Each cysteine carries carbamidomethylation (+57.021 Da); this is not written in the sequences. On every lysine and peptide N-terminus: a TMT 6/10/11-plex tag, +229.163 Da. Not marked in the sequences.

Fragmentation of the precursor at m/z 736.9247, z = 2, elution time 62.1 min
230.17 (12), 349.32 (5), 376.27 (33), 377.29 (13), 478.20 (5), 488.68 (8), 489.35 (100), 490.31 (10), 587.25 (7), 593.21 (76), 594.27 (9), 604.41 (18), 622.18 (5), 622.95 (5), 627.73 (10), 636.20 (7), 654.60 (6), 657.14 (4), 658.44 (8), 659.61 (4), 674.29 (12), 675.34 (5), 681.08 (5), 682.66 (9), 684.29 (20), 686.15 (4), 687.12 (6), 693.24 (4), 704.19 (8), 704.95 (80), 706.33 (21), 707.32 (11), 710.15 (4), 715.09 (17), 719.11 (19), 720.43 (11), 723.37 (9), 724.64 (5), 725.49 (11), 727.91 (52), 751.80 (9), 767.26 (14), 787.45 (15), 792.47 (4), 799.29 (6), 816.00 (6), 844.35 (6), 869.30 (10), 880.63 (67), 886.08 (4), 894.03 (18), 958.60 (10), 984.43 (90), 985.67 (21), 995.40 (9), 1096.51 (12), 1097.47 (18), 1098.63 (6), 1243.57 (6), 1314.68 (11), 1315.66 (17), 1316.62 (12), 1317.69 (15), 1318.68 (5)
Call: FTDLYDIK - 99%
Modified residues: only the fixed ones | Explained intensity: 55% | Cleavages seen: 7 of 7 | Neutral mass: 1471.835 Da | Peptide ends: one end was not made by the enzyme
Matched peaks: a1 at 349.32; y1 at 376.27; b2 at 478.20; y2 at 489.35; y2 13C at 490.31; y3-NH3 at 587.25; b3 at 593.21; b3 13C at 594.27; y3 at 604.41; b4 at 706.33; b4 13C at 707.32; prec-H2O++ at 727.91; y4 at 767.26; b5 at 869.30; y5 at 880.63; b6 at 984.43; y6 at 995.40; y7 at 1096.51; b7 at 1097.47; b7 13C at 1098.63

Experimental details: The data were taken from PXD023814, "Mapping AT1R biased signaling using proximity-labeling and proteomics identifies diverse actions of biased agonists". The sample derives from Homo sapiens. Conditions of this sample: material: cells (streptavidin-enriched proximity-labeled proteins); genotype: doxycycline-inducible AT1R-APEX overexpression; extract: biotin-streptavidin enrichment; method: TMT multiplexed labeling, Orbitrap. Cleaved with trypsin. Spectra were acquired by CID fragmentation. Fragment masses are of low resolution, good to about 0.5 m/z.